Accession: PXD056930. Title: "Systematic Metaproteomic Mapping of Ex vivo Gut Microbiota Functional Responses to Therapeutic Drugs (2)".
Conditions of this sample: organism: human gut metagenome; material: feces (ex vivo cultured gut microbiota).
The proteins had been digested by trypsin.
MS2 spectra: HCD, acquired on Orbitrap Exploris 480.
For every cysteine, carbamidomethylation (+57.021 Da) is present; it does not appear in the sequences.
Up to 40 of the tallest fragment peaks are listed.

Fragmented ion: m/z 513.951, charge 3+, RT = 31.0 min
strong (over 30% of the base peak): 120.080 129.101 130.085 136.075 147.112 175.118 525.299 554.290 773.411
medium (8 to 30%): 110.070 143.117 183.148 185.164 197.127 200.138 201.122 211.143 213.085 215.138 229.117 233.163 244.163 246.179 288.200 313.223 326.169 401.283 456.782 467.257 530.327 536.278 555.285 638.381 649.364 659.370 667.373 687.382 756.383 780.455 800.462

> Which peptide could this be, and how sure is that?
KLAPDLENEEILR
How sure: 0.99

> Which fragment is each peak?
| m/z | ion |
|---|---|
| 175.118 | y1+ |
| 525.299 | b5+ |
| 773.411 | y6+ |
| 401.283 | y3+ |
| 530.327 | y4+ |
| 288.200 | y2+ |
| 638.381 | b6+ |
| 197.127 | b4-NH3++ |
| 313.223 | b3+ |
| 659.370 | y5+ |
| 326.169 | PDL internal |
| 756.383 | y6-NH3+ |